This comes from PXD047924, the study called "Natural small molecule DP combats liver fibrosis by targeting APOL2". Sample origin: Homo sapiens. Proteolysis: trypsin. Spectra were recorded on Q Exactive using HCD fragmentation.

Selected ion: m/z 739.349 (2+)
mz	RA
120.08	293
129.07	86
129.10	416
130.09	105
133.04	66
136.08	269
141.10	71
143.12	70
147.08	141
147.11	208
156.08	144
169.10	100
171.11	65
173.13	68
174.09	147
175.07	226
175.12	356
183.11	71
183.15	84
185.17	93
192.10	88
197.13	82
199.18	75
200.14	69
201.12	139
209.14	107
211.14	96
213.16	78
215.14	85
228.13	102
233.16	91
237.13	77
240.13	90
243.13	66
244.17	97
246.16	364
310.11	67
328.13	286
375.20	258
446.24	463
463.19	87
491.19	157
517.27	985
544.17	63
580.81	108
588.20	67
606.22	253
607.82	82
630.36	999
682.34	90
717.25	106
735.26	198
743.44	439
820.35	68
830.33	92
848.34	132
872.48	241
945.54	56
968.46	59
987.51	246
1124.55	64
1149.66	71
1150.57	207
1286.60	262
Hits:
1. SSH[+15.9949]YDELLAAEAR | high, 90%
Modified residues: oxidation on H3
Formula: C62H96N18O24
Calculated monoisotopic mass: 1476.6845 Da
Backbone bonds with an ion: 11 of 12
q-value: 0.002
Source protein: Staphylococcal nuclease domain-containing protein 1 (SND1, Q7KZF4)
Measured neutral mass: 1476.683 Da
Residues whose order the peaks leave open: none
Marked peaks: {"136.08": "immonium Y", "147.08": "a2+", "175.07": "b2+", "175.12": "y1+", "215.14": "int(EL-CO)", "243.13": "int(EL)", "246.16": "y2+", "310.11": "b3-H2O+", "328.13": "b3+", "375.20": "y3+", "446.24": "y4+", "463.19": "a4+", "491.19": "b4+", "517.27": "y5+", "588.20": "b5-H2O+", "606.22": "b5+", "630.36": "y6+", "717.25": "b6-H2O+", "735.26": "b6+", "743.44": "y7+", "820.35": "a7+", "830.33": "b7-H2O+", "848.34": "b7+", "872.48": "y8+", "987.51": "y9+", "1150.57": "y10+", "1286.60": "y11-NH3+"}